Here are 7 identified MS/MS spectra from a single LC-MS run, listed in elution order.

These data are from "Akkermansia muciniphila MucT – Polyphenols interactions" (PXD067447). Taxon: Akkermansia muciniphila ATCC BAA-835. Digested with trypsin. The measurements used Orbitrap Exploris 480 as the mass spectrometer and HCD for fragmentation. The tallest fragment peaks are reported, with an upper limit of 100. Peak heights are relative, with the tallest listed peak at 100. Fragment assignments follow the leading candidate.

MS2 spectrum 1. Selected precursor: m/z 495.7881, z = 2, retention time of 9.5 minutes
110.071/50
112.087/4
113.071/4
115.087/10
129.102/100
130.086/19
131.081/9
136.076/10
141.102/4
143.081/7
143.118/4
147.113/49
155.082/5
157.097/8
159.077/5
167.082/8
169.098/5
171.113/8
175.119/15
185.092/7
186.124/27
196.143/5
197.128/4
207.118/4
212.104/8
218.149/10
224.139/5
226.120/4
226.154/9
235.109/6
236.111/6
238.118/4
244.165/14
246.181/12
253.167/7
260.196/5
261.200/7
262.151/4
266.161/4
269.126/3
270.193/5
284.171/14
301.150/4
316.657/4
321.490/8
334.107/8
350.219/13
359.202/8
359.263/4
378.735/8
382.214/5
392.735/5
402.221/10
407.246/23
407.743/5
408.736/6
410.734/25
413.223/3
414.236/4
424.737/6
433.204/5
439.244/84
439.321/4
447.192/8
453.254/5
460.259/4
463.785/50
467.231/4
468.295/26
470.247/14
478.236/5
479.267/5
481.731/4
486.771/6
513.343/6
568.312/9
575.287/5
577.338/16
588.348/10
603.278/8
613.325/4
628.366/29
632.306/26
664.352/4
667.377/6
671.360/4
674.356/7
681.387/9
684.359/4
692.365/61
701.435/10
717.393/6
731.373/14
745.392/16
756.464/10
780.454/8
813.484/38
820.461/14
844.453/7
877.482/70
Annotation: y1 (147.113), y2 (246.181), y3 (359.263), y5 (577.338), y6 (692.365), y7 (820.461), y7++ (410.734), y8 (877.482), y8++ (439.244), b2 (171.113), b4 (414.236), b6 (632.306), b6++ (316.657), b7 (745.392), b8 (844.453), y1-H2O (129.102), y1-NH3 (130.086), y5-CH4SO (513.343), y6-CH4SO (628.366), y6-H2O (674.356), y7-CH4SO (756.464), y7-CH4SO++ (378.735), y7-NH3++ (402.221), y8-CH4SO (813.484), y8-CH4SO++ (407.246), b6-CH4SO (568.312), a2 (143.118), a7 (717.393), p-CH4SO++ (463.785), internal GKD (301.150), internal DAM[+15.9949] (334.107), internal DAM[+15.9949]I (447.192)
First choice: IGKDAM[+15.9949]IVK [0.99]
Molecular formula: C43H79N11O13S
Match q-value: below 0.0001
Precursor neutral mass: 989.562 Da
Residues the ladder does not order: A5-M6

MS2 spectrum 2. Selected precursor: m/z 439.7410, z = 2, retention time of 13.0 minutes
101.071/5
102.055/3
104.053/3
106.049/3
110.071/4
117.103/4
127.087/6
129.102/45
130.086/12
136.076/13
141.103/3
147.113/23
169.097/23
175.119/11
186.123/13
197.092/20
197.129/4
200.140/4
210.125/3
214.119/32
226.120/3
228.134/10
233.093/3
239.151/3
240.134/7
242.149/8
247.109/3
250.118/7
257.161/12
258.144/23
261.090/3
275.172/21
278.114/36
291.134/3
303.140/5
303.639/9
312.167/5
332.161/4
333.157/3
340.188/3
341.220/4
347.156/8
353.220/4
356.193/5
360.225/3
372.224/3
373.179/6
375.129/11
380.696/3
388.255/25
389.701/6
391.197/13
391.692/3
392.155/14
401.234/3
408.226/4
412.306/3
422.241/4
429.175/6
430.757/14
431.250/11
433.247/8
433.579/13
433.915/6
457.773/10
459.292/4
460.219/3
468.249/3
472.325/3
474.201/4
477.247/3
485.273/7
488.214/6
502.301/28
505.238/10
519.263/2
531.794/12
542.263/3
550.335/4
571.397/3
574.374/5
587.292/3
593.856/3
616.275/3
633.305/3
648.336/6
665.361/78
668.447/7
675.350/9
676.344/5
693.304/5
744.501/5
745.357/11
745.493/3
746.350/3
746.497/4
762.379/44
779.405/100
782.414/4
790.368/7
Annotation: y1 (147.113), y2 (275.172), y3 (388.255), y4 (502.301), y5 (665.361), y6 (779.405), b2 (214.119), y1-H2O (129.102), y1-NH3 (130.086), y2-H2O (257.161), y2-NH3 (258.144), y4-NH3 (485.273), y5-NH3 (648.336), y6-NH3 (762.379), b2-NH3 (197.092), b4-NH3 (474.201), a2 (186.123), internal NL-CO (200.140), internal NL (228.134), internal LQ (242.149), internal NY-CO (250.118), internal NY (278.114), internal NLQ (356.193), internal YNL (391.197), internal NYN (392.155), internal NYNL (505.238), imm(Q) (101.071), imm(Y) (136.076)
First choice: VNYNLQK [0.99]
Molecular formula: C39H63N11O12
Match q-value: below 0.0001
Precursor neutral mass: 877.467 Da
Residues the ladder does not order: none

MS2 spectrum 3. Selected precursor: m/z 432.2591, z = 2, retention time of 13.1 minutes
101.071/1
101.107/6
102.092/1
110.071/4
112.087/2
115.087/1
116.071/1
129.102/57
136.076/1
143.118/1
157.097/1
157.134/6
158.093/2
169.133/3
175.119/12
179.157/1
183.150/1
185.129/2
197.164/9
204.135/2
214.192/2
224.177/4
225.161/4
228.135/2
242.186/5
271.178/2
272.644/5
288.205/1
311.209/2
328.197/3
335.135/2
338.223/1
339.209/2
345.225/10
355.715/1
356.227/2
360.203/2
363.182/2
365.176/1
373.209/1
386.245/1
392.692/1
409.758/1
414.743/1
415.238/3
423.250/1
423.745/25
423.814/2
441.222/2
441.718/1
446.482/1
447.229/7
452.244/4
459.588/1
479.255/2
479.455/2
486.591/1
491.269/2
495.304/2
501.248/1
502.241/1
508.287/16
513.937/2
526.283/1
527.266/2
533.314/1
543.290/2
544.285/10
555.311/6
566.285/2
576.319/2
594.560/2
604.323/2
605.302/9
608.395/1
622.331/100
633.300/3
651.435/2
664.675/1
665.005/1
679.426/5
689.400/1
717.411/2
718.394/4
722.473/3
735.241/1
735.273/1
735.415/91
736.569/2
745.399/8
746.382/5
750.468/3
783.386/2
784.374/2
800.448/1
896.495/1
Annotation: y1 (175.119), y2 (288.205), y3 (345.225), y4 (508.287), y5 (622.331), y6 (735.415), b2 (242.186), b3 (356.227), b5 (576.319), b6 (689.400), y1-NH3 (158.093), y2-NH3 (271.178), y3-NH3 (328.197), y5-NH3 (605.302), y6-NH3 (718.394), b2-H2O (224.177), b2-NH3 (225.161), b3-H2O (338.223), a1 (101.107), a2 (214.192), p-H2O++ (423.250), p-NH3++ (423.745), internal LN (228.135), internal NYG (335.135), imm(R-NH3) (112.087), imm(Y) (136.076)
First choice: KLNYGIR [0.99]
Molecular formula: C39H66N12O10
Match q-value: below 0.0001
Precursor neutral mass: 862.504 Da
Residues the ladder does not order: none
Probably co-isolated: ALGRPIAAPSANR [z=3] - b2 (185.129), y4 (447.229), b5 (495.304), y5 (544.285), b7 (679.426), y9 (896.495)

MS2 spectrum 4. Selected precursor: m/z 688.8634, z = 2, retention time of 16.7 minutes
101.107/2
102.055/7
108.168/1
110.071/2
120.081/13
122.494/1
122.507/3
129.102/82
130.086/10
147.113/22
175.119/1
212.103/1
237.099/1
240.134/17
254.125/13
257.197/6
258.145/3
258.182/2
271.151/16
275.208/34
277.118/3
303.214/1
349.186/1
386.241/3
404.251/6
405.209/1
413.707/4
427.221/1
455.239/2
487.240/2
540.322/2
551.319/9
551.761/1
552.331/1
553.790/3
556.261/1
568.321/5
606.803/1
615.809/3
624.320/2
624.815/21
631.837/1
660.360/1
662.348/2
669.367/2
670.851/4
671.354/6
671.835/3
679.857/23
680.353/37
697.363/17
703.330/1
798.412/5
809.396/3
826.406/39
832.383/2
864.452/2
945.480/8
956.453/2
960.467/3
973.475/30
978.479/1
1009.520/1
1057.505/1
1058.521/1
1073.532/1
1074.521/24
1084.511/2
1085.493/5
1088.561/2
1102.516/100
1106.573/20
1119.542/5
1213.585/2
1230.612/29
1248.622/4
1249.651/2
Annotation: y1 (147.113), y2 (275.208), y3 (404.251), y4 (551.319), y6 (809.396), y6++ (405.209), y8 (1009.520), y9 (1106.573), y9++ (553.790), y10++ (631.837), b2 (271.151), b4 (455.239), b5 (568.321), b6 (697.363), b6++ (349.186), b7 (826.406), b7++ (413.707), b8 (973.475), b8++ (487.240), b9 (1102.516), b9++ (551.761), b10 (1230.612), b10++ (615.809), y1-H2O (129.102), y1-NH3 (130.086), y2-H2O (257.197), y2-NH3 (258.182), y3-H2O (386.241), y5-H2O (662.348), y9-H2O (1088.561), b2-NH3 (254.125), b8-NH3 (956.453), b9-H2O (1084.511), b9-NH3 (1085.493), b10-NH3 (1213.585), b10-H2O++ (606.803), a5 (540.322), a6 (669.367), a7 (798.412), a8 (945.480), a9 (1074.521), p-H2O++ (679.857), internal EK-H2O (240.134), internal EK (258.145), internal EF (277.118), internal PSLE (427.221), internal PSLEE (556.261), internal PSLEEF (703.330), imm(K) (101.107), imm(E) (102.055), imm(F) (120.081), p-H2O++ 13C (680.353)
First choice: NRPSLEEFEKK [0.99]
Molecular formula: C60H97N17O20
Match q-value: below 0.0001
Precursor neutral mass: 1375.712 Da
Residues the ladder does not order: none

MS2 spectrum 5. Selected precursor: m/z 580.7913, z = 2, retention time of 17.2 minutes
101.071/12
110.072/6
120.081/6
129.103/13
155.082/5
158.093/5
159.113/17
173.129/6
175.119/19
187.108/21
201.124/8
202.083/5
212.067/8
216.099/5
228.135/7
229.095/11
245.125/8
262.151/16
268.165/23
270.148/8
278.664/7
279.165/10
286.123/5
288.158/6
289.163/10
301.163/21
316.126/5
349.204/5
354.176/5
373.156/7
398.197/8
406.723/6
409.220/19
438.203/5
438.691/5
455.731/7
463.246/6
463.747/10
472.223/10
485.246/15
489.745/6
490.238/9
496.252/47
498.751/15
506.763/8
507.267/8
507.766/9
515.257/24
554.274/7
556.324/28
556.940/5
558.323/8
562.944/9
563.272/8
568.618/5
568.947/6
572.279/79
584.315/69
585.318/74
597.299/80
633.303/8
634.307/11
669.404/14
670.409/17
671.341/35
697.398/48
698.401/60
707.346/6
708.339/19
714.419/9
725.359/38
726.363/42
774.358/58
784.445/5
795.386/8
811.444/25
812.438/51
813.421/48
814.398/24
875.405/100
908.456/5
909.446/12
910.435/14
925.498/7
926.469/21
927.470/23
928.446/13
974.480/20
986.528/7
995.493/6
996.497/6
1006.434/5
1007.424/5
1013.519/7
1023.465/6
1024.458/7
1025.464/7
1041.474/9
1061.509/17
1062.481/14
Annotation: y1 (175.119), y2 (289.163), y4 (515.257), y5 (572.279), y6 (671.341), y7 (774.358), y8 (875.405), y8++ (438.203), y9 (974.480), y10 (1061.509), b2 (187.108), b5 (490.238), y1-NH3 (158.093), y5-H2O (554.274), b3-H2O (268.165), b5-H2O (472.223), b8-H2O (725.359), a2 (159.113), internal SVT-H2O (270.148), internal SVT (288.158)
First choice: VSVTCVGPENR [0.99]
Molecular formula: C47H81N15O17S
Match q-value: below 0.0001
Precursor neutral mass: 1159.568 Da
Residues the ladder does not order: P8-E9
Probably co-isolated: SGRPSVLNNSQTSFSR [z=3] - y2 (262.151), b3 (301.163), y3 (409.220), b5 (485.246), y4 (496.252), b6 (584.315), y5 (597.299), b7 (697.398), b8 (811.444)

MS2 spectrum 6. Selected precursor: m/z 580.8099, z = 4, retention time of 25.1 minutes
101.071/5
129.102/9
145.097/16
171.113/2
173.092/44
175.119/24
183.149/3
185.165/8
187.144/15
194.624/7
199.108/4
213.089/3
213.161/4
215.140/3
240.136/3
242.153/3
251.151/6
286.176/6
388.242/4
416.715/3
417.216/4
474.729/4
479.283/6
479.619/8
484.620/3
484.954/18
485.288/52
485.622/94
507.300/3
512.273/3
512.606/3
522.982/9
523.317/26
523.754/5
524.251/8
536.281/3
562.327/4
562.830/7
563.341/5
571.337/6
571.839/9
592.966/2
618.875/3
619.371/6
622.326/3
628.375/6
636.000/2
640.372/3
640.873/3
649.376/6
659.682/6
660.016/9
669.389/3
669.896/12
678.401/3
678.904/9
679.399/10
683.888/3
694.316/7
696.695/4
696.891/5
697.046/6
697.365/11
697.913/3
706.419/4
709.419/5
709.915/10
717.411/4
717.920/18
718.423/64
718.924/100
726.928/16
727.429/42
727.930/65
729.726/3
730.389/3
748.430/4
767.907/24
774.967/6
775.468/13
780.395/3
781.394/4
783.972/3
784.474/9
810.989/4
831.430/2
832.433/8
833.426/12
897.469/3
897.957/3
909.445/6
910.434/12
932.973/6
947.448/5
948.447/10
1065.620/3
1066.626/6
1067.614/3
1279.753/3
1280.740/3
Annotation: y1 (175.119), y4 (536.281), y5 (649.376), y6 (748.430), y8++ (507.300), y9++ (571.337), y11++ (717.411), y13++ (833.426), y14++ (897.469), y15++ (932.973), y15+++ (622.326), y16+++ (660.016), b2 (215.140), y9-NH3++ (562.830), a2 (187.144), imm(Q) (101.071)
First choice: TLQLAQECYEKHKVLTYPR [0.90]
Molecular formula: C104H166N28O30S
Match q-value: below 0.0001
Precursor neutral mass: 2319.210 Da
Residues the ladder does not order: T1-L2, E7-C8, Y9-E10, H12-K13, T16-P18

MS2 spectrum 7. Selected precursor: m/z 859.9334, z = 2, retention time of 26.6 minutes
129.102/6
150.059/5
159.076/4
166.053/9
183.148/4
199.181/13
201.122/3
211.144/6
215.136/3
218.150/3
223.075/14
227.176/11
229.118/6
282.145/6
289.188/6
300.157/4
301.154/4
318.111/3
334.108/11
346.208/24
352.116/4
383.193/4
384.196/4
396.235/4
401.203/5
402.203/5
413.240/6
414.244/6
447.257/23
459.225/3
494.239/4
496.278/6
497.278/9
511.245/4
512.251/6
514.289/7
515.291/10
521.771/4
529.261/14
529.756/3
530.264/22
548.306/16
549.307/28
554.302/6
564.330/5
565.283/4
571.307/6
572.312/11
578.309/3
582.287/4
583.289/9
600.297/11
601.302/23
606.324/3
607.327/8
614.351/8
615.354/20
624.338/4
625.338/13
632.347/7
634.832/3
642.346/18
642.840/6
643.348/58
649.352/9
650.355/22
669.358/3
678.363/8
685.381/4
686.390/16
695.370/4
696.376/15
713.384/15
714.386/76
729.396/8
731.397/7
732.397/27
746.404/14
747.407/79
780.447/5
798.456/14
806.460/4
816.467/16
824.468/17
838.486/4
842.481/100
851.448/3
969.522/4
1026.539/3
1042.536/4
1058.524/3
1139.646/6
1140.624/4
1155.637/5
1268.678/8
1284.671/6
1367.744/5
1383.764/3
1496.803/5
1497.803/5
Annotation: y1 (166.053), y2 (223.075), y3 (352.116), b2 (227.176), b8 (838.486), b9 (969.522), b10 (1026.539), b11 (1139.646), b12 (1268.678), b12++ (634.832), b13 (1367.744), b14 (1496.803), y2-CH4SO (159.076), y3-H2O (334.108), a2 (199.181), b14 13C (1497.803)
First choice: ILAGQARQMGIEVEGM[+15.9949] [0.90]
Molecular formula: C71H123N21O24S2
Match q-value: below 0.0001
Precursor neutral mass: 1717.852 Da
Residues the ladder does not order: A3-Q8